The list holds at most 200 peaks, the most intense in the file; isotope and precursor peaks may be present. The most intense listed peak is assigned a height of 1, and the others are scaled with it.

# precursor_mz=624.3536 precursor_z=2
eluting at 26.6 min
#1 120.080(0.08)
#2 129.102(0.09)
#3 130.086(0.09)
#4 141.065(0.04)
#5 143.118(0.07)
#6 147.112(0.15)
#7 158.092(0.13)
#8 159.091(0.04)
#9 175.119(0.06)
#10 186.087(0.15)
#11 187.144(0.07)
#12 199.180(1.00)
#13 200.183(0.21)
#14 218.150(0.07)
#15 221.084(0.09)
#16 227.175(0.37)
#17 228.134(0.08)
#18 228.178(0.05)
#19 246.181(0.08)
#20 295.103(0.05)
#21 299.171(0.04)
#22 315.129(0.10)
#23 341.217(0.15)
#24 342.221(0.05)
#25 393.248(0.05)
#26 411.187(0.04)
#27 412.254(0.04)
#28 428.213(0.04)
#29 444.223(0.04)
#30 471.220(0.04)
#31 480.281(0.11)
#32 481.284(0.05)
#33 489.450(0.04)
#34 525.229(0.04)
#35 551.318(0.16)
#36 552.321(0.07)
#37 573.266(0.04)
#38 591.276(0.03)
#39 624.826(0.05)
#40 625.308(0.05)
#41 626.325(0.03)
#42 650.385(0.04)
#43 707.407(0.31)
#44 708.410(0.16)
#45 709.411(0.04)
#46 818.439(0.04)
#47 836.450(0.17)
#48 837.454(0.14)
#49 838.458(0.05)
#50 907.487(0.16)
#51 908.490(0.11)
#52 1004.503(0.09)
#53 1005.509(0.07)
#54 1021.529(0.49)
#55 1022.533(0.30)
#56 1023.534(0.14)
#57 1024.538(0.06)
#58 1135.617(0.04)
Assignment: LINAEGVASFVK
Chance of being right: 99%
Chemical formula: C57H94N14O17; Calculated monoisotopic mass: 1246.6921 Da; Precursor error: +0.4 ppm; Intensity explained: 86%; Cleavages seen: 10 of 11; Stretches of unproven order: none
Marked peaks: Imm-F (120.080) | y1-H2O (129.102) | y1-NH3 (130.086) | y1 (147.112) | NA-CO internal (158.092) | NA internal (186.087) | a2 (199.180) | a2+i (200.183) | b2 (227.175) | IN internal (228.134) | b2+i (228.178) | y2 (246.181) | INA internal (299.171) | NAE internal (315.129) | b3 (341.217) | b3+i (342.221) | y3 (393.248) | b4 (412.254) | INAE internal (428.213) | y4 (480.281) | y4+i (481.284) | y5 (551.318) | y5+i (552.321) | y6 (650.385) | y7 (707.407) | y7+i (708.410) | y7+2i (709.411) | y8-H2O (818.439) | y8 (836.450) | y8+i (837.454) | y8+2i (838.458) | y9 (907.487) | y9+i (908.490) | y10-NH3 (1004.503) | y10-NH3+i (1005.509) | y10 (1021.529) | y10+i (1022.533) | y10+2i (1023.534) | y10+3i (1024.538)

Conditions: Metaproteomic analysis of biological traces recovered from historical garments to identify proteins from humans, microbes and other organisms. Thirteen textile samples were analysed. The sample: material: biological traces on historical clothing; extract: SDS-PAGE single band, trypsin digest. Proteins were proteolysed with trypsin. Instrument: Orbitrap Astral.